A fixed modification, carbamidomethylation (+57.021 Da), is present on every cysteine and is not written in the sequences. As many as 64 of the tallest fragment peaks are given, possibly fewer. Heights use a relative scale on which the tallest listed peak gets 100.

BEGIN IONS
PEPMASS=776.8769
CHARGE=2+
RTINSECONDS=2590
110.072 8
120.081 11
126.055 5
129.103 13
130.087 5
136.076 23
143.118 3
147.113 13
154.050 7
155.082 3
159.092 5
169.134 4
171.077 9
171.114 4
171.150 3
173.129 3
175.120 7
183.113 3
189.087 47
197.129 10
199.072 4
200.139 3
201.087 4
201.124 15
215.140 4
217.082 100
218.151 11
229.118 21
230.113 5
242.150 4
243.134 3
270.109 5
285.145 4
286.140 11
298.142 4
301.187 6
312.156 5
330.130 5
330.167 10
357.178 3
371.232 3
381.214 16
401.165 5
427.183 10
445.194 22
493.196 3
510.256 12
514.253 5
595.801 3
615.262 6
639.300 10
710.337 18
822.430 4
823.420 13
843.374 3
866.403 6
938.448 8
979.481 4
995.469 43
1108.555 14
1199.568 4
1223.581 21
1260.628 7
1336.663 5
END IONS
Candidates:
#1 SEIDLGDIAEEYAK (confidence 99%)
Modifications: none
Formula: C67H105N15O27
Calculated mass: 1551.7304 Da
Precursor error: +5.7 ppm
Backbone bonds with an ion: 12 of 13
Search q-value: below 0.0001
Neutral mass: 1551.739 Da
Annotated peaks: 147.113 -> y1, 218.151 -> y2, 381.214 -> y3, 510.256 -> y4, 639.300 -> y5, 710.337 -> y6, 823.420 -> y7, 938.448 -> y8, 995.469 -> y9, 1108.555 -> y10, 1223.581 -> y11, 1336.663 -> y12, 217.082 -> b2, 330.167 -> b3, 445.194 -> b4, 129.103 -> y1-H2O, 130.087 -> y1-NH3, 200.139 -> y2-H2O, 201.124 -> y2-NH3, 199.072 -> b2-H2O, 312.156 -> b3-H2O, 427.183 -> b4-H2O, 189.087 -> a2, 143.118 -> LG-CO internal, 171.114 -> LG internal, 201.087 -> AE internal, 215.140 -> EI-CO internal, 229.118 -> ID internal, 243.134 -> EI internal, 286.140 -> DLG internal, 330.130 -> AEE internal, 357.178 -> GDIA internal, 401.165 -> DLGD internal, 493.196 -> AEEY internal, 136.076 -> Imm-Y

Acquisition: The peptides come from proteins digested with trypsin. Analysis was carried out on Q Exactive HF.